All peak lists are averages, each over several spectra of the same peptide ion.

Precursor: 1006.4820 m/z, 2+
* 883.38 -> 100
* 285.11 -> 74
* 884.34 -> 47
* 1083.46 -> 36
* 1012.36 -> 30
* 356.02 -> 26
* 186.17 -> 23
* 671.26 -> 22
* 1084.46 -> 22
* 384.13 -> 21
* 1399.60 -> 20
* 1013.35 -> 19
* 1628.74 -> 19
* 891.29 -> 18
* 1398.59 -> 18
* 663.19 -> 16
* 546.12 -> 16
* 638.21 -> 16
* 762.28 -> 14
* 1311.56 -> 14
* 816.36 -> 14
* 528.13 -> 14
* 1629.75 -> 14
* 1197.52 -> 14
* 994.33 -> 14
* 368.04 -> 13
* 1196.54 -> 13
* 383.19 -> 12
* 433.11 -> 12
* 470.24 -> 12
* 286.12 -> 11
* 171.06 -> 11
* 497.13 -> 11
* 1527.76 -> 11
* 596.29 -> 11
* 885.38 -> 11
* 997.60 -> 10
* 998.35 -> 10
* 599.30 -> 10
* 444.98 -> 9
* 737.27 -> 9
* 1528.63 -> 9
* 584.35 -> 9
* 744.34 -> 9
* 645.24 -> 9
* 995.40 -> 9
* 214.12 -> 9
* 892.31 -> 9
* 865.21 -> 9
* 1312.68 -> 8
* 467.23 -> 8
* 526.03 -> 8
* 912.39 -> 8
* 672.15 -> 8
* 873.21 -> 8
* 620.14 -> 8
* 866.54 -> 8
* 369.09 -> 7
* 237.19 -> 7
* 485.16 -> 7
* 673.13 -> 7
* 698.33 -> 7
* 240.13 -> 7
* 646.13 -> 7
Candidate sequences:
1. VANVTESDLAEPDSNSHVK [0.99]
Elemental formula: C83H134N24O34 | Theoretical neutral mass: 2010.9494 Da | Backbone bonds with an ion: 14 of 18
Peak labels: 171.06 (b2) | 285.11 (b3) | 383.19 (y3) | 384.13 (b4) | 467.23 (b5-H2O) | 470.24 (y4) | 485.16 (b5) | 584.35 (y5) | 596.29 (b6-H2O) | 671.26 (y6) | 672.15 (y6 isotope) | 816.36 (b8) | 866.54 (y8-NH3) | 883.38 (y8) | 884.34 (y8 isotope) | 912.39 (b9-NH3) | 997.60 (precursor-H2O^2) | 1012.36 (y9) | 1013.35 (y9 isotope) | 1083.46 (y10) | 1084.46 (y10 isotope) | 1196.54 (y11) | 1311.56 (y12) | 1312.68 (y12 isotope) | 1398.59 (y13) | 1527.76 (y14) | 1528.63 (y14 isotope) | 1628.74 (y15)

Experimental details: The biological material was derived from Zea mays. The spectra were recorded with HCD fragmentation. Fragment m/z values are accurate only to about 0.5.